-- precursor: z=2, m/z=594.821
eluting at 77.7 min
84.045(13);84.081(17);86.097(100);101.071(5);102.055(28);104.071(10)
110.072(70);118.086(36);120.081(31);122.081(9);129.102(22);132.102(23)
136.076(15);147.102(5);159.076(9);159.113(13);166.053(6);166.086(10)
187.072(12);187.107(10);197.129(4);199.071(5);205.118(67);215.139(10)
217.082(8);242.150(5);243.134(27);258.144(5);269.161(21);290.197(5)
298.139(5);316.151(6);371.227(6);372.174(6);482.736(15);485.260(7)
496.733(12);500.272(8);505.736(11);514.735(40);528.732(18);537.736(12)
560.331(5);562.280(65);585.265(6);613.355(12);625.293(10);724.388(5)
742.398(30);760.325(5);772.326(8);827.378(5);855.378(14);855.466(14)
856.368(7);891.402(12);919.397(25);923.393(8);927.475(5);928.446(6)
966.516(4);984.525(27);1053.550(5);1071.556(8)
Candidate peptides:
* KELELELESV	99%
Monoisotopic mass: 1187.6285 Da | Intensity explained: 39% | Backbone bonds with an ion: 7 of 9 | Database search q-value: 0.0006 | Protein: Centriole and centriolar satellite protein OFD1 (OFD1, O75665) | Protein positions: 404-413 | Taxon: Homo sapiens | Observed mass: 1187.627 Da
Fragment ions:
84.045(13) imm. E-H2O;84.081(17) imm. K-NH3;86.097(100) imm. L/I;101.071(5) none;102.055(28) imm. E;104.071(10) none
110.072(70) none;118.086(36) y1;120.081(31) none;122.081(9) none;129.102(22) none;132.102(23) none
136.076(15) none;147.102(5) none;159.076(9) none;159.113(13) none;166.053(6) none;166.086(10) none
187.072(12) none;187.107(10) y2-H2O;197.129(4) none;199.071(5) none;205.118(67) y2;215.139(10) none
217.082(8) none;242.150(5) none;243.134(27) none;258.144(5) b2;269.161(21) none;290.197(5) none
298.139(5) none;316.151(6) y3-H2O;371.227(6) b3;372.174(6) int(ELE);482.736(15) none;485.260(7) int(ELEL)
496.733(12) none;500.272(8) b4;505.736(11) none;514.735(40) none;528.732(18) none;537.736(12) none
560.331(5) none;562.280(65) none;585.265(6) none;613.355(12) b5;625.293(10) none;724.388(5) b6-H2O
742.398(30) b6;760.325(5) none;772.326(8) none;827.378(5) none;855.378(14) none;855.466(14) none
856.368(7) none;891.402(12) none;919.397(25) none;923.393(8) none;927.475(5) none;928.446(6) none
966.516(4) b8-H2O;984.525(27) b8;1053.550(5) b9-H2O;1071.556(8) b9

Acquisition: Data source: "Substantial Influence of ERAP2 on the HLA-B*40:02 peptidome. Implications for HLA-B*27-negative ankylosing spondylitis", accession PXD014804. Species: Homo sapiens. The sample: strain: HMy2.C1R transfected with HLA-B*40:02; material: B lymphoblastoid cells; extract: HLA class I-bound peptides (W6/32 immunoaffinity, acid elution). Was there a digestion step? No, the peptides were measured without protease treatment. Run on Q Exactive, fragmented with HCD.